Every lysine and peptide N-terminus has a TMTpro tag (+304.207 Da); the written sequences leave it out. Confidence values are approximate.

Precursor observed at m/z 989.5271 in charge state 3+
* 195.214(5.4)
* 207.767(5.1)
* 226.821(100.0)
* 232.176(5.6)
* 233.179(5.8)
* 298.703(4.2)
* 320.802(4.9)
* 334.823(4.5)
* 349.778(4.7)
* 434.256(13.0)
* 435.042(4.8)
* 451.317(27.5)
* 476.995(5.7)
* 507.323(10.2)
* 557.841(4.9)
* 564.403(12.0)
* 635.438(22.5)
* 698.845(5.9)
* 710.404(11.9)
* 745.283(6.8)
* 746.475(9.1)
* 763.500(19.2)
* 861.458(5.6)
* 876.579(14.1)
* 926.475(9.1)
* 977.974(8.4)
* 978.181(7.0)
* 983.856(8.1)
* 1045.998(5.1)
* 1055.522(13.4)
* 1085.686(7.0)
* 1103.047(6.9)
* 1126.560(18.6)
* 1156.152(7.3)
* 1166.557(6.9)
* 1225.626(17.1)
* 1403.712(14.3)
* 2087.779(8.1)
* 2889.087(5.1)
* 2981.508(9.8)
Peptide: ELYSEEAVNGETQQAHLQAIK
Estimated confidence: high, 99%
Calculated mass: 2965.5642 Da; Mass error: -1.6 ppm; Bonds covered: 12 of 20; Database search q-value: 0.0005; Order not fixed by the main ion series: L2-Y3, S4-E5, N9-A15
Annotation:
* 451.317 = y1
* 564.403 = y2
* 635.438 = y3
* 763.500 = y4
* 876.579 = y5
* 507.323 = y6²⁺
* 434.256 = b1
* 710.404 = b3
* 926.475 = b5
* 1055.522 = b6
* 1126.560 = b7
* 1225.626 = b8
* 1045.998 = b16²⁺
* 1166.557 = b18²⁺
* 746.475 = y4-NH3
* 983.856 = p-NH3³⁺

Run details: Enzyme: trypsin. The measurements were made on Orbitrap Fusion Lumos.